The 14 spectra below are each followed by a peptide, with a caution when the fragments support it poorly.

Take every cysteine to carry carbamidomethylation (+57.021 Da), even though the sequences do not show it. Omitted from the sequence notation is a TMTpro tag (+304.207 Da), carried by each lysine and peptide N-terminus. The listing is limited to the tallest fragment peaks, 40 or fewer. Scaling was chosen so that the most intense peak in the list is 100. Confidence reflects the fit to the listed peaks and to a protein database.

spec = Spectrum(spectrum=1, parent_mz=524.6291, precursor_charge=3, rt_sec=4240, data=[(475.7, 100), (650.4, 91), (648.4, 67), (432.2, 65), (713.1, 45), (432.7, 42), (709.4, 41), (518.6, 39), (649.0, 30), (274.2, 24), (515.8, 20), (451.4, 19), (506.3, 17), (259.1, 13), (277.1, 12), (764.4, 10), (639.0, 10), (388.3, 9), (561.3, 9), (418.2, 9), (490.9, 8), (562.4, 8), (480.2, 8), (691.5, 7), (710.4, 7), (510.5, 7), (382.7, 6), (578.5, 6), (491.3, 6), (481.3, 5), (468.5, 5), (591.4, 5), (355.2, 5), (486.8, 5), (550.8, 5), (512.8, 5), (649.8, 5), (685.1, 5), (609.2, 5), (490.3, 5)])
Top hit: ICWVKEE
ID confidence: secure
Lower-ranked matches: none close
Identified fragments: y2-H2O 259.1, y2 277.1, y3 2+ 355.2, b1 418.2, b4 2+ 432.2, precursor-H2O 3+ 518.6, b5 2+ 648.4, y3 709.4, y3 13C 710.4, b6 2+ 713.1, b3 764.4

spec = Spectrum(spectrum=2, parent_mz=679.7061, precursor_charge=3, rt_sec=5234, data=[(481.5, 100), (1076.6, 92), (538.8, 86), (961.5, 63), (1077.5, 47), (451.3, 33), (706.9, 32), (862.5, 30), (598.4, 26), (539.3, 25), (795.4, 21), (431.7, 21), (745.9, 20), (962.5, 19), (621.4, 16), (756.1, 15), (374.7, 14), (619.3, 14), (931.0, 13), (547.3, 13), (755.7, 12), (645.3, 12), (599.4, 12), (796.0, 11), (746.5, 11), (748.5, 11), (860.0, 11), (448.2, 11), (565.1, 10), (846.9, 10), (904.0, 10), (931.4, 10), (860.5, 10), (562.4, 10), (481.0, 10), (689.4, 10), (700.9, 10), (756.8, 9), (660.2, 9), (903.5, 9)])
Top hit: TVGWNVPVGYLVESGR
ID confidence: probable
Lower-ranked matches: none close
Identified fragments: y4 448.2, b6 2+ or y9-H2O 2+ 481.5, y10 2+ 538.8, y5 547.3, b3 562.4, y12 2+ 645.3, y6 660.2, b10 2+ 689.4, b11 2+ 745.9, b4 748.5, b12 2+ 795.4, b13 2+ 860.0, b5 862.5, b14 2+ 903.5, b6 961.5, b6 13C 962.5, y10 1076.6, y10 13C 1077.5

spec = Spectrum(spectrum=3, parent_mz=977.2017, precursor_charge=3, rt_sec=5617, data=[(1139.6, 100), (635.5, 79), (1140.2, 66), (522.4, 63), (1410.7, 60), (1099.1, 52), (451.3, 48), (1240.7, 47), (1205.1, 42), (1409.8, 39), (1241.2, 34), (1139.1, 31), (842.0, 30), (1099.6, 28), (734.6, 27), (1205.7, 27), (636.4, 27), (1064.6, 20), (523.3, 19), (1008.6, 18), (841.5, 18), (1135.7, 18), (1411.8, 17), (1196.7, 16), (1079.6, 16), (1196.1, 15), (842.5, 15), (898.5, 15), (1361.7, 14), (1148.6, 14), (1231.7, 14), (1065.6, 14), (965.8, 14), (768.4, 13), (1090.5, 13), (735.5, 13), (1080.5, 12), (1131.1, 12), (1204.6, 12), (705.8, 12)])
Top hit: TTPYQIACGISQGLADNTVIAK
ID confidence: probable
Lower-ranked matches: none close
Identified fragments: y1 451.3, y2 522.4, y2 13C 523.3, y3 635.5, y3 13C 636.4, y4 734.6, y4 13C 735.5, b13 2+ 841.5, b6 1008.6, y7 1064.6, y7 13C 1065.6, b7 1079.6, b7 13C 1080.5, y8 1135.7, b19-H2O 2+ 1139.1, b19 2+ 1148.6, b20 2+ 1204.6, b10 1409.8

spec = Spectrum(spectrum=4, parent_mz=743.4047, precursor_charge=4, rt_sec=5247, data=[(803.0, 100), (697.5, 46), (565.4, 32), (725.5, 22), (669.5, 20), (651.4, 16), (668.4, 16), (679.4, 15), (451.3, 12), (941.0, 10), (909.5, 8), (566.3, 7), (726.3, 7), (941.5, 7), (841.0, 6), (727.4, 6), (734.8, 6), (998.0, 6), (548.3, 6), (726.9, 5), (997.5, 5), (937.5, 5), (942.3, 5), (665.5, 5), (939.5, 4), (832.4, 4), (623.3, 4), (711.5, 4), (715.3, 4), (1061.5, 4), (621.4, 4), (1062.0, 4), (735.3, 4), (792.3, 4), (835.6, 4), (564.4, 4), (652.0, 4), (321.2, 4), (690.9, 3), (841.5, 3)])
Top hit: ERDVYEELLTQAEIQGNINK
ID confidence: secure
Lower-ranked matches: none close
Identified fragments: y1 451.3, y2-NH3 548.3, y2 565.4, y2 13C 566.3, b13 2+ 941.0, b14 2+ 997.5, b15 2+ 1061.5

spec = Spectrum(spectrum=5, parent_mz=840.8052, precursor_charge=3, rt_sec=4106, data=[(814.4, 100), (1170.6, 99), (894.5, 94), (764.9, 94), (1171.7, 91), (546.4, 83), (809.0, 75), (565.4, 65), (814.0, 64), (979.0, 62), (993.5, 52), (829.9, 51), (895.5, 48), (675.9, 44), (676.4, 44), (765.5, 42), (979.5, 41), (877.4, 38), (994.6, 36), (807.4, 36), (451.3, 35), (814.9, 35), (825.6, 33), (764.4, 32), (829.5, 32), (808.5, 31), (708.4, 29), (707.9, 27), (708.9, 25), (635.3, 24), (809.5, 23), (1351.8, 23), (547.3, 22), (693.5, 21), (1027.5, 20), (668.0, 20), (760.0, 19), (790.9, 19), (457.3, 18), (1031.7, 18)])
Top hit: QIPAAQEQPFIVSNQNK
ID confidence: secure
Lower-ranked matches: none close
Identified fragments: y1 451.3, b6 2+ 457.3, b2 546.4, b2 13C 547.3, y2 565.4, y9 2+ 675.9, y3 693.5, b10 2+ 707.9, b11 2+ 764.9, y4 807.4, b12 2+ 814.4, y5 894.5, y5 13C 895.5, y6 993.5, y6 13C 994.6, b8 1170.6, b8 13C 1171.7

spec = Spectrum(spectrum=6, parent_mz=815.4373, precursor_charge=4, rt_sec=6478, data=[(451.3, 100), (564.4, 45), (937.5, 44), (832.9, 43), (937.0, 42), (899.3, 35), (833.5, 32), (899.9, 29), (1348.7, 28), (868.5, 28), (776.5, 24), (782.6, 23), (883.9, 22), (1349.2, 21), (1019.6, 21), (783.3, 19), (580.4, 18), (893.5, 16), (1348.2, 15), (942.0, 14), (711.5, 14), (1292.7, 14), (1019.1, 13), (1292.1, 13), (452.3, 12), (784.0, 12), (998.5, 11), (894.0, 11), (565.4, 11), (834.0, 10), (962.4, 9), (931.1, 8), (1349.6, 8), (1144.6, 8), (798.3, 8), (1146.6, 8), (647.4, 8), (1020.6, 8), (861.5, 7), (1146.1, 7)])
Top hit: RAEISNAIDQYVTGTIGEDEDLIK
ID confidence: probable
Lower-ranked matches: none close
Identified fragments: y1 451.3, y1 13C 452.3, y2 564.4, y2 13C 565.4, b8 2+ 580.4, y12 2+ 798.3, b12 2+ 832.9, b5 861.5, b13 2+ 883.9, b15 2+ 962.4, b16 2+ 1019.1, b21 2+ 1292.1, b22 2+ 1348.7

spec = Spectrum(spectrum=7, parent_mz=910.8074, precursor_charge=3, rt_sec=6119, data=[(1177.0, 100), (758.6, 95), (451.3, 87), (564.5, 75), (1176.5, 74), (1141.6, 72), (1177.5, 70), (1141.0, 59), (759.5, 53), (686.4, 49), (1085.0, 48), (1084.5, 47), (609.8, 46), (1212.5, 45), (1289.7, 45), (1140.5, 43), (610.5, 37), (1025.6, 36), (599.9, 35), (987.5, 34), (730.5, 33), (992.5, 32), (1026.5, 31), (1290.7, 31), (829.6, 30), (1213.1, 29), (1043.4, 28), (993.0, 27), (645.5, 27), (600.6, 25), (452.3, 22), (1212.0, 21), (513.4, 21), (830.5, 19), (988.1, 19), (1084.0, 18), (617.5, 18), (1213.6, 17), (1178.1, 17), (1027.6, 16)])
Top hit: IVQIPFCGEIDCEDWIK
ID confidence: probable
Lower-ranked matches: none close
Identified fragments: y1 451.3, y1 13C 452.3, y2 564.5, b8 2+ 610.5, a3 617.5, b3 645.5, b4 758.6, b4 13C 759.5, y14 2+ 1043.4, b15 2+ 1084.5, b16 2+ 1141.0

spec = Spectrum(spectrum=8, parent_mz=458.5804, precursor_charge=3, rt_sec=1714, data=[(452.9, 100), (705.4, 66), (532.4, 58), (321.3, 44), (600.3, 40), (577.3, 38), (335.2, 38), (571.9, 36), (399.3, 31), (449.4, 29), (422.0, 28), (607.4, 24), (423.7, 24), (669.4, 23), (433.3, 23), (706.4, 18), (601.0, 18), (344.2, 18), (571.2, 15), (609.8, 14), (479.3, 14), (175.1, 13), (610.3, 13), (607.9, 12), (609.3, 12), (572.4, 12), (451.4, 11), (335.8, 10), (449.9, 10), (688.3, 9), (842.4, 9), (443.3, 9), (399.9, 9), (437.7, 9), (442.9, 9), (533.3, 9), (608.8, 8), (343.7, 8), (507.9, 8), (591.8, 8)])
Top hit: QVHQCIER
ID confidence: secure
Lower-ranked matches: none close
Identified fragments: y1 175.1, b3 2+ 335.2, y5-H2O 2+ 344.2, b4 2+ 399.3, y6 2+ 422.0, b1 433.3, precursor-H2O 3+ 452.9, b5 2+ 479.3, b2 532.4, b2 13C 533.3, y4 577.3, b7 2+ 600.3, b3 669.4, y5-NH3 688.3, y5 705.4, y5 13C 706.4, y6 842.4

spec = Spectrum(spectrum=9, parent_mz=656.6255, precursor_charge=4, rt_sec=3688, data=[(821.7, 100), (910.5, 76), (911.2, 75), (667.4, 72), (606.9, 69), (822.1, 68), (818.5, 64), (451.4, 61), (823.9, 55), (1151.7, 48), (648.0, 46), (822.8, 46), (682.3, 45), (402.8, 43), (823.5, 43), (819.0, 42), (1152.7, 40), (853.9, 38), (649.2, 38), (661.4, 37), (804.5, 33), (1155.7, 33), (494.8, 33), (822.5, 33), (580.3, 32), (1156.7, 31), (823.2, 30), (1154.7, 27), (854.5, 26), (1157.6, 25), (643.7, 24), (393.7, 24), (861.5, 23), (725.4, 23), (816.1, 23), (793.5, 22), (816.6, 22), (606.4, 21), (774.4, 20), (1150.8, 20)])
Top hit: LQDLQGEKDALHSEK
ID confidence: secure
Lower-ranked matches: none close
Identified fragments: y4 2+ 402.8, y1 451.4, y6 2+ 494.8, y2 580.3, b3 661.4, y3 667.4, b13 3+ 682.3, b14 3+ 725.4, b4 774.4, y4 804.5, b9 2+ 818.5, b10 2+ 853.9, y10 2+ 861.5, b11 2+ 910.5

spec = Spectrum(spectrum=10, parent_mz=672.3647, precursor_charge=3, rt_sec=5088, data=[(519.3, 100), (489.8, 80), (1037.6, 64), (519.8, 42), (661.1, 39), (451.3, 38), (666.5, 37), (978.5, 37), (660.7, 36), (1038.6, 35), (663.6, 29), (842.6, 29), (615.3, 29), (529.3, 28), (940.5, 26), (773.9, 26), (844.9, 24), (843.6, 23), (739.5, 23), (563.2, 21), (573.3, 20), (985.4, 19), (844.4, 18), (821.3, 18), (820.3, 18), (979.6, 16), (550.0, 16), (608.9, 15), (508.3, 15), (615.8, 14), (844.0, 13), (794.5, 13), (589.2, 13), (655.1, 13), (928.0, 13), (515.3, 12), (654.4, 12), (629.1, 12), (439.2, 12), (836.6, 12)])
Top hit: SWNQGTPPLELLAER
ID confidence: probable
Lower-ranked matches: none close
Identified fragments: y9 2+ 519.3, b7-H2O 2+ 529.3, precursor-H2O 3+ 666.5, b4 820.3, b12 2+ 821.3, y8 940.5, b6 978.5, b6 13C 979.6, y9 1037.6, y9 13C 1038.6

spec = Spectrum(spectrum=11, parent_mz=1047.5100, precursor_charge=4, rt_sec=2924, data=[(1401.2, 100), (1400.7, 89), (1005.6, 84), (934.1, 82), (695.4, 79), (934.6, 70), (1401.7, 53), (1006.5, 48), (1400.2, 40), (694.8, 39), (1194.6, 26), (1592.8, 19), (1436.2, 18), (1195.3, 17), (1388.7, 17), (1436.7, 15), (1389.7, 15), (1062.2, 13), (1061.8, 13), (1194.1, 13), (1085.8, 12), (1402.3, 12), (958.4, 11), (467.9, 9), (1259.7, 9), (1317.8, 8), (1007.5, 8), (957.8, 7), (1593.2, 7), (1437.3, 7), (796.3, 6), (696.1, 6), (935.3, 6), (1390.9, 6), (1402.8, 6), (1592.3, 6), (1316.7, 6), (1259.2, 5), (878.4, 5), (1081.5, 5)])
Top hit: AQETEAAPSQAPADEPEPESAAAQSQENQDTRPK
ID confidence: uncertain
Lower-ranked matches: none close
Identified fragments: b6 2+ 467.9, b11 2+ 694.8, y23 3+ 934.1, b6 934.6, y24 3+ 957.8, b7 1005.6, b7 13C 1006.5, y27 3+ 1061.8, y17 2+ 1081.5, y19 2+ 1194.1, b10 1317.8, b11 1388.7, b11 13C 1389.7, y23 2+ 1400.2

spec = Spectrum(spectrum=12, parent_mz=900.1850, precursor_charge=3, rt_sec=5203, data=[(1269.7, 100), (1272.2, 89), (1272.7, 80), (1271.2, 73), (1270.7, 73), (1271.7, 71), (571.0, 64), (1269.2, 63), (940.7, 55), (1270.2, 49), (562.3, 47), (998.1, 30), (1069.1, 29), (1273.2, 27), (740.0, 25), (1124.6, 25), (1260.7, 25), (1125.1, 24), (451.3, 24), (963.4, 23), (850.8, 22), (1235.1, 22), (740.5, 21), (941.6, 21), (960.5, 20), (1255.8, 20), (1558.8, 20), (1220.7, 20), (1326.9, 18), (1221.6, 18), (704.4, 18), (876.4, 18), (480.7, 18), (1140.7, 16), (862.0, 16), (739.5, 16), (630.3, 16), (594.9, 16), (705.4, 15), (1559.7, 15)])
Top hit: GTVPDDAVEALADSLGKK
ID confidence: probable
Lower-ranked matches: none close
Identified fragments: y1 451.3, b3 562.3, y5 2+ 571.0, b9 2+ 594.9, b10 2+ 630.3, y3 940.7, y3 13C 941.6, b7 960.5, y13 2+ 963.4, y15 2+ 1069.1, b17 2+ 1124.6, y5 1140.7, y6 1255.8, y7 1326.9, b13 1558.8, b13 13C 1559.7

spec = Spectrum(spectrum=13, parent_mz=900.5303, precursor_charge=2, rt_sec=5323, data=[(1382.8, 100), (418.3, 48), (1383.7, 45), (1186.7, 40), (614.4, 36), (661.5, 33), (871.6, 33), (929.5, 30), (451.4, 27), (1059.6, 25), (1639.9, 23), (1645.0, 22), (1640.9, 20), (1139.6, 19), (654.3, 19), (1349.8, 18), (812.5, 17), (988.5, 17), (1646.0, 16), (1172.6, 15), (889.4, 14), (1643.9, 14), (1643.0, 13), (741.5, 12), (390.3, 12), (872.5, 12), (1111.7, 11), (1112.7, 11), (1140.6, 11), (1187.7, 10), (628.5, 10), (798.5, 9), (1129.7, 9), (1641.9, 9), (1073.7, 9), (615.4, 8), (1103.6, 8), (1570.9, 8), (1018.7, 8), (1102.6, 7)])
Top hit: LPLLAVCDYK
ID confidence: secure
Lower-ranked matches: none close
Identified fragments: a1 390.3, b1 418.3, y1 451.4, y2 614.4, y2 13C 615.4, b3 628.5, b4 741.5, b5 812.5, y4 889.4, y5 988.5, y6 1059.6, y7 1172.6, b8 1186.7, b8 13C 1187.7, b9 1349.8, y9 1382.8, y9 13C 1383.7

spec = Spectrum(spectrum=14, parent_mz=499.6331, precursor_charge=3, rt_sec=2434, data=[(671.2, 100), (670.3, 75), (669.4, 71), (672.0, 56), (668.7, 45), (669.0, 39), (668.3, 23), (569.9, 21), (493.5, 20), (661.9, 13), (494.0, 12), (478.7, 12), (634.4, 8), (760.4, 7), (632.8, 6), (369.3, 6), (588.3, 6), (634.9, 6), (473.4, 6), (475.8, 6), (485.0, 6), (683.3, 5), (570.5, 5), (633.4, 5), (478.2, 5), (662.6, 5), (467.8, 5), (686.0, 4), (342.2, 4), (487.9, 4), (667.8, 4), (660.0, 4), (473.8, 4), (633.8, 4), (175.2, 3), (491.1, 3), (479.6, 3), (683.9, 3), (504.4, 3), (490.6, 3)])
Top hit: KGGVGMPSR
ID confidence: probable
Lower-ranked matches: none close
Identified fragments: y1 175.2, y3-NH3 342.2, b4 2+ 475.8, precursor-H2O 3+ 494.0, b5 2+ 504.4, b6 2+ 569.9, b8 2+ 661.9, y8 760.4

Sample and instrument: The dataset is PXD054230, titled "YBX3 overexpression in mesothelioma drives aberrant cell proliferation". The analysed material came from Homo sapiens. The study examines changes in RNA-binding proteins in malignant pleural mesothelioma using orthogonal organic phase separation (OOPS). Interfaces (RNA-bound proteins) and inputs (total proteome) of three patient-derived mesothelioma cell lines and healthy primary control cells grown under standard conditions were TMT-multiplexed and analysed, with each deposited result covering all cell lines. The peptides come from proteins digested with trypsin. The mass spectrometer used was Orbitrap Fusion Lumos, with CID as the fragmentation method. MS2 resolution: low (0.5 m/z tolerance).